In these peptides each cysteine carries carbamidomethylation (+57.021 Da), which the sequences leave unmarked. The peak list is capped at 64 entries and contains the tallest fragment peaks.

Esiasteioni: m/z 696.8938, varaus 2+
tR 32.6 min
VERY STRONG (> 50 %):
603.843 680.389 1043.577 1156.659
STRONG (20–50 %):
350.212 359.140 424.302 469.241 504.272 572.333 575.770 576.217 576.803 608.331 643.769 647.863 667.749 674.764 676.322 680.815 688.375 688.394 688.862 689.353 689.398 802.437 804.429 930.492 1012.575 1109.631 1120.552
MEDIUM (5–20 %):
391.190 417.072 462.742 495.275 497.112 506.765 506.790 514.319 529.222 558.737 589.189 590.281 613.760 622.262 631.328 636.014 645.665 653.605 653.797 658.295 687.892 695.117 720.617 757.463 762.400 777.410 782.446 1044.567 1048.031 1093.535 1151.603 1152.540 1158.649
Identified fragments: 391.190 y3; 504.272 y4; 688.394 y6; 802.437 y7; 930.492 y8; 1043.577 y9; 1156.659 y10; 350.212 b3; 688.375 b6-NH3; 687.892 precursor-H2O 2+
Peptide call: VHLIQNAIIESR
Estimated confidence: 0.99
PTMs: none; Chemical formula: C61H105N19O18; Explained intensity: 20%; Cleavages seen: 7 of 11; Precursor neutral mass: 1391.773 Da; Termini: one end was not made by the enzyme

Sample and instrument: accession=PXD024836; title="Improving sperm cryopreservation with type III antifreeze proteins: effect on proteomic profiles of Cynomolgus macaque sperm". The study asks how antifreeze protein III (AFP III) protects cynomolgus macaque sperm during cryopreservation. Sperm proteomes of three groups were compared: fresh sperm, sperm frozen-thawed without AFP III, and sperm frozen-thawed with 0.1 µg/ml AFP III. Proteolytic enzyme: trypsin. The instrument in this experiment was timsTOF Pro.